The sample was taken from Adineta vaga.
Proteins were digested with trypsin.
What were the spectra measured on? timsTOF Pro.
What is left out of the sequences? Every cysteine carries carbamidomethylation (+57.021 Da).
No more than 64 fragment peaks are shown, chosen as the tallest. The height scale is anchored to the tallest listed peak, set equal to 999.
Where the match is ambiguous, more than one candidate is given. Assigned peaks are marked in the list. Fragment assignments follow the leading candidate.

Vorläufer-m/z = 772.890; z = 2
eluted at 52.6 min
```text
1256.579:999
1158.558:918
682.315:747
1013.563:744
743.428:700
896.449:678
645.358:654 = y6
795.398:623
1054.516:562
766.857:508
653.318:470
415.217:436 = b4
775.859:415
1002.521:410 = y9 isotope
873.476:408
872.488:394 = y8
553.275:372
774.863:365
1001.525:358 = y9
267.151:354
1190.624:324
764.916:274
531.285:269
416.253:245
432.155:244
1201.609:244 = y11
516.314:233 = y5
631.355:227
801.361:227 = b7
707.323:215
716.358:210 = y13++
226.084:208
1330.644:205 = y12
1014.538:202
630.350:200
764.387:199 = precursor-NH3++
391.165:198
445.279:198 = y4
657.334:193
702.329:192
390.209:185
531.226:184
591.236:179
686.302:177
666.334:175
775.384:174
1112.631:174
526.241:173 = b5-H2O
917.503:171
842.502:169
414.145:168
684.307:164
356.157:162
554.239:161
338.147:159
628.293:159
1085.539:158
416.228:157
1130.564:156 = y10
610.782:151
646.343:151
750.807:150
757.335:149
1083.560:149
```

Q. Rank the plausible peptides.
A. LTEAEEQVEAALNK
Estimated confidence: 99%
Alternatives: n/a

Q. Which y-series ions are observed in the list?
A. y4, y5, y6, y8, y9, y10, y11, y12 and y13.

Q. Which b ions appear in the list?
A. b4 and b7.